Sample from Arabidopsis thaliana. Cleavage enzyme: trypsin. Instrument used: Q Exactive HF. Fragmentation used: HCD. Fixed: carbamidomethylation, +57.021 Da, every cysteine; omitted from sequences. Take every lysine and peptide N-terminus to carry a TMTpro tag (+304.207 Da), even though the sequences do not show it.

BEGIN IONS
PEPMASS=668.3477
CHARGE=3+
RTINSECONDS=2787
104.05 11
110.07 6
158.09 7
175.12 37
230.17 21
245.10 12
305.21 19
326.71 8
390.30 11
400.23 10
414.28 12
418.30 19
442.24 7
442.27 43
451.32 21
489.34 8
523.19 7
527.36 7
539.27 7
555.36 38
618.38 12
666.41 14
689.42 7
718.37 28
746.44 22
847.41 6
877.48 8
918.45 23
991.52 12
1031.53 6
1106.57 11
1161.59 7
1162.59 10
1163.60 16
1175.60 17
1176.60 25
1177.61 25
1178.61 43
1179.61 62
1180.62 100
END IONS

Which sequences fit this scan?
HLPM(ox)YDEMSQK - 98%

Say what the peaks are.
442.27: b1, 555.36: b2, 451.32: y1, 305.21: tag ion, 666.41: y3, 414.28: a1, 104.05: M immonium, 400.23: b4(2+), 326.71: b3(2+), 523.19: int PM(ox)YD, 527.36: a2, 539.27: b6(2+), 110.07: H immonium

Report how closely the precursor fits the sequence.
m/z (calc) = 668.3456; error = +3.2 ppm.